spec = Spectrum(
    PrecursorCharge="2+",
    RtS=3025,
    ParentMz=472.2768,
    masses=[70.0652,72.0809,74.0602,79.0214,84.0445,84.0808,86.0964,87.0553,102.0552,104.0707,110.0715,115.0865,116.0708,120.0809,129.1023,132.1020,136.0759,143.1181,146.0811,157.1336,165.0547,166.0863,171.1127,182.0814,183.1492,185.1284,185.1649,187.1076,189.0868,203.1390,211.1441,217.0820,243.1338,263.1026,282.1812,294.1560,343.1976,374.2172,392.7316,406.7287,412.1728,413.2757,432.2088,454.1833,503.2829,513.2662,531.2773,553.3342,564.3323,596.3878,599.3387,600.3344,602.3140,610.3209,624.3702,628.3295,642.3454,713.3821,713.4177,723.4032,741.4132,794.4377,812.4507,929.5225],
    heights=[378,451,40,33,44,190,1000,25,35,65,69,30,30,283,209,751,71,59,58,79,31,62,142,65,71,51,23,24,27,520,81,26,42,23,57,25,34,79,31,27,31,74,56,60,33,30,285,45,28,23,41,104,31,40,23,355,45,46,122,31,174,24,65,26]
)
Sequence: STKDVPLAL
Chance of being right: 99%
Theoretical neutral mass: 942.5386 Da
Precursor mass error: +0.5 ppm
Intensity explained: 71%
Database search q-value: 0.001
Source protein: Phosphatidylinositol 4,5-bisphosphate 3-kinase catalytic subunit delta isoform (PIK3CD, O00329)
Observed mass: 942.539 Da
Stretches of unproven order: S1-T2, K3-D4
Fragment assignments: 70.0652 immonium P, 72.0809 immonium V, 74.0602 immonium T, 84.0808 immonium K-NH3, 86.0964 immonium L/I, 132.1020 y1, 183.1492 int(PL-CO), 185.1284 y2-H2O, 189.0868 b2, 203.1390 y2, 211.1441 int(PL), 282.1812 int(PLA), 343.1976 int(KDV), 406.7287 b8++, 413.2757 y4, 432.2088 b4, 503.2829 a5, 513.2662 b5-H2O, 531.2773 b5, 600.3344 a6, 610.3209 b6-H2O, 628.3295 b6, 713.4177 a7, 723.4032 b7-H2O, 741.4132 b7, 794.4377 b8-H2O, 812.4507 b8

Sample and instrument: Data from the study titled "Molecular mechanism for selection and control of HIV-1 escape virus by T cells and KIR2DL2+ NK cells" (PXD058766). Species in the dataset: Homo sapiens and Human immunodeficiency virus 1. Sample details: strain: CD4.221-C*12:02; material: B lymphoblastoid cells; treatment: HIV-1 NL4-3 PolV472A infection; genotype: virus Pol V472A mutant; time: 3 days post infection; extract: HLA class I peptides (W6/32 immunoprecipitation); fraction: even fraction pool. No protease was added before measurement. The data come from Q Exactive HF.